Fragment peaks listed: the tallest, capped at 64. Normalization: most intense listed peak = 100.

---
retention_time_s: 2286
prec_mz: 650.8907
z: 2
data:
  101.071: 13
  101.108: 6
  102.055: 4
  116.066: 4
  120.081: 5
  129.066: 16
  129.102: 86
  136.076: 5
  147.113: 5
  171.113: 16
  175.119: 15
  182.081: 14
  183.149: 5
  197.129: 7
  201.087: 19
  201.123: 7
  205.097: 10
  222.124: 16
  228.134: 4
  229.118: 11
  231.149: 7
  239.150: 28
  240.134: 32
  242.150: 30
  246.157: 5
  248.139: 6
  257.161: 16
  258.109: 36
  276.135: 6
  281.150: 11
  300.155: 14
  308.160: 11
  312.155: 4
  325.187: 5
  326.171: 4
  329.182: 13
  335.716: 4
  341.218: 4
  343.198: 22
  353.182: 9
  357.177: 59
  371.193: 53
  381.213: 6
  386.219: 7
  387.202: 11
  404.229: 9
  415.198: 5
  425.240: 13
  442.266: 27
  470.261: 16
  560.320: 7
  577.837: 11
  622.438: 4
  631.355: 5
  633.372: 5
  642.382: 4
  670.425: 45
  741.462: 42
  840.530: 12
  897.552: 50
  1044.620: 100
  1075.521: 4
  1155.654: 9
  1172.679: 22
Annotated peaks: {"1044.620": "y10", "897.552": "y9", "670.425": "y6", "741.462": "y7", "240.134": "b2-NH3", "239.150": "b2-H2O", "1172.679": "y11", "257.161": "b2", "171.113": "int(VA)", "175.119": "y1", "101.071": "Imm-Q", "840.530": "y8", "577.837": "y11-H2O++", "387.202": "b3-NH3", "205.097": "int(FG)", "404.229": "b3", "1155.654": "y11-NH3", "560.320": "b5", "386.219": "b3-H2O", "276.135": "int(QF)", "101.108": "a1", "248.139": "int(QF-CO)", "631.355": "b6", "120.081": "Imm-F", "325.187": "int(GVAP)", "246.157": "y2", "335.716": "y6++", "642.382": "precursor-NH3++", "228.134": "int(GVA)"}
Best candidate: KQFGVAPLTIAR
Match probability: 99%
Competing matches: none found
Formula: C60H101N17O15
Share of listed intensity explained: 48%
Organism: Mus musculus
Observed mass: 1299.767 Da

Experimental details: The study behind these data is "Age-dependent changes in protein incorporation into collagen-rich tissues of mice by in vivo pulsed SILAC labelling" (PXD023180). Derived from Mus musculus. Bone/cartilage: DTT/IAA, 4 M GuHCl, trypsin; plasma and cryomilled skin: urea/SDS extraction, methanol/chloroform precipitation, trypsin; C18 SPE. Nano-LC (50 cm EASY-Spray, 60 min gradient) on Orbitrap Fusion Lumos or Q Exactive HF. The sample: treatment: pulsed SILAC heavy lysine diet. Proteins were cut into peptides with trypsin. The experiment used HCD for fragmentation.